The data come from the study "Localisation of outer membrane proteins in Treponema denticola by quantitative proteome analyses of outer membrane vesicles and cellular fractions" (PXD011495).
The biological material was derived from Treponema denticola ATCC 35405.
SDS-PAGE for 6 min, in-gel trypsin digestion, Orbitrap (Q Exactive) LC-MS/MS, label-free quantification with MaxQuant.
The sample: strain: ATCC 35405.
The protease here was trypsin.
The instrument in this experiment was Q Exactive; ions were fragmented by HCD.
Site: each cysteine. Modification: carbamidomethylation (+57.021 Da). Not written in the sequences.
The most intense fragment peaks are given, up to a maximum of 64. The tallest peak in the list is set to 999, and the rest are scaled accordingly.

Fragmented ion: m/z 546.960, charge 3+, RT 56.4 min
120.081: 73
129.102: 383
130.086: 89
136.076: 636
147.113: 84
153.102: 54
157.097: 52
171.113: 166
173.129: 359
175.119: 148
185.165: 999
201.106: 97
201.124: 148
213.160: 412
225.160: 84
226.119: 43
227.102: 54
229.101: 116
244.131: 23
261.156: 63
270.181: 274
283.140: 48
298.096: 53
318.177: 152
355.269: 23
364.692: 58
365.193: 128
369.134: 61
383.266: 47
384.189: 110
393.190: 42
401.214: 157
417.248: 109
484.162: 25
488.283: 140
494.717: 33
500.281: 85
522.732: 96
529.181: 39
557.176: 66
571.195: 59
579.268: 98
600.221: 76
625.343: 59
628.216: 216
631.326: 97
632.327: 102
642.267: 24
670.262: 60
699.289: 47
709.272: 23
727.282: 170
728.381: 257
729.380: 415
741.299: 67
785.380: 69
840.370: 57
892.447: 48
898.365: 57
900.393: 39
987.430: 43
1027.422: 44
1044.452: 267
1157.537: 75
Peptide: LVLGVIGSDCHAVGNK
P(correct): 99%
Next best: none close
Formula: C70H119N21O22S
Theoretical neutral mass: 1637.8559 Da
Intensity explained: 46%
Protein match: Glutamate mutase sigma subunit (glmS, P61191)
Location: 7-22
Peaks accounted for: [(185.165, "a2"), (213.160, "b2"), (129.102, "y1-H2O"), (270.181, "int(VLG)"), (1044.452, "y10"), (318.177, "y3"), (488.283, "y5"), (365.193, "int(HAVG)"), (417.248, "y4"), (579.268, "y11++"), (522.732, "y10++"), (130.086, "y1-NH3"), (147.113, "y1"), (1157.537, "y11"), (785.380, "y7"), (261.156, "y2"), (369.134, "int(CHA)"), (625.343, "y6"), (383.266, "b4"), (1027.422, "y10-NH3"), (987.430, "y9"), (393.190, "y7++"), (900.393, "y8"), (484.162, "int(DCHA)"), (244.131, "y2-NH3"), (355.269, "a4")]
Apparently also in the isolation window: SLYPMVPER [z=2] - y1 175.119, b2 201.124, y3 401.214, y4 500.281, y5 631.326, y6 728.381